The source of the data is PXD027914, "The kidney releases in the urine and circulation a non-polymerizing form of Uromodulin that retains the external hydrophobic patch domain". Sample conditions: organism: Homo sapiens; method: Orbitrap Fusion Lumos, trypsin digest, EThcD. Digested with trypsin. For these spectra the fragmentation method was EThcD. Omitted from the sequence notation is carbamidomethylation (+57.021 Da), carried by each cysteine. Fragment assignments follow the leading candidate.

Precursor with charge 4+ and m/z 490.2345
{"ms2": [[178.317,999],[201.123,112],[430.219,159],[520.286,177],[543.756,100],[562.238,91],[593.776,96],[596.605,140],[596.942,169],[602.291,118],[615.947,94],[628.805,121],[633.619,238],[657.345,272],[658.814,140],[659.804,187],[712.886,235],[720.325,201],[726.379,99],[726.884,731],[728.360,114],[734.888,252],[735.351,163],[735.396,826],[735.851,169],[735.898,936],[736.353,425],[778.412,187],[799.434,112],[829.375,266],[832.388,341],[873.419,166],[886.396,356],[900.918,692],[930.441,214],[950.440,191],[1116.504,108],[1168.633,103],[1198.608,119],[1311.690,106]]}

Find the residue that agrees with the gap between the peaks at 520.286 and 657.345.
Taking the difference yields 137.059, in agreement with histidine (H), residue mass 137.059.

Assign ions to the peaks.
602.291 y11++, 659.804 y12++, 596.605 y16+++, 543.756 z10++, 720.325 z13++, 829.375 z15++, 886.396 z16++, 520.286 c5+, 657.345 c6+, 873.419 c8+, 930.441 c9+, 1116.504 c11+, 658.814 c13++, 832.388 c16++, 900.918 c17++, 593.776 y11-NH3++, 596.942 y16+++ isotope

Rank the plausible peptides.
  LGNFAHDTGEGSISPYHR	secure

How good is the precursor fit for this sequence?
With a calculated m/z of 490.2342, the error comes to +0.5 ppm.

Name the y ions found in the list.
y11, y12 and y16.

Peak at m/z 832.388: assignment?
mz=832.388; ion=c16++; description=the first 16 residues (LGNFAHDTGEGSISPY), charge 2+

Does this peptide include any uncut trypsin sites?
Count: 0.